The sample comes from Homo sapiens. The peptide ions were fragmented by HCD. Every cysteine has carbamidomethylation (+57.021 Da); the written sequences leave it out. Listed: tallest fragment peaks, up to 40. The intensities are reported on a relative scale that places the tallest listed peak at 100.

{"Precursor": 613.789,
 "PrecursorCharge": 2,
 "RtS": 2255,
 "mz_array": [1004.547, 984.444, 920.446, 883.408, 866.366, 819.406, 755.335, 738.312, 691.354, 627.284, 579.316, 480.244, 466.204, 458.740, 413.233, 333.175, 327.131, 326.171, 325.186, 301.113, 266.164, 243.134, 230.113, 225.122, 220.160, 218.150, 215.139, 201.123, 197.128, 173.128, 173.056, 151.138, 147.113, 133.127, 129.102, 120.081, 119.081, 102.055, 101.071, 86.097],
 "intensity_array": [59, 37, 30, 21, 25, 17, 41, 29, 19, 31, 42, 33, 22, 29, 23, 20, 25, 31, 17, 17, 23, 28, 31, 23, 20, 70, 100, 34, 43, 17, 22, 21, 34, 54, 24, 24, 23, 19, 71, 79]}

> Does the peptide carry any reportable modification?
Yes, modified as follows: oxidation on M6.

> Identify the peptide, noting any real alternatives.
{"ELTQQM[Oxidation]FDAK": "99%"}

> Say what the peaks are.
* 147.11 = y1
* 218.15 = y2
* 333.18 = y3
* 480.24 = y4
* 627.28 = y5
* 755.34 = y6
* 984.44 = y8
* 243.13 = b2
* 129.10 = y1-18
* 201.12 = y2-17
* 738.31 = y6-17
* 866.37 = y7-17
* 920.45 = y8-64
* 225.12 = b2-18
* 326.17 = b3-18
* 102.06 = a1
* 215.14 = a2
* 230.11 = int. TQ
* 86.10 = Imm-L/I
* 101.07 = Imm-Q
* 120.08 = Imm-F

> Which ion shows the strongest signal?
m/z 215.139 corresponds to a2, i.e. the first 2 residues (EL), charge 1+, minus CO.

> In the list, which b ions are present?
b2.

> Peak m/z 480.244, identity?
The identity of the m/z 480.244 peak is y4: the last 4 residues (FDAK), charge 1+.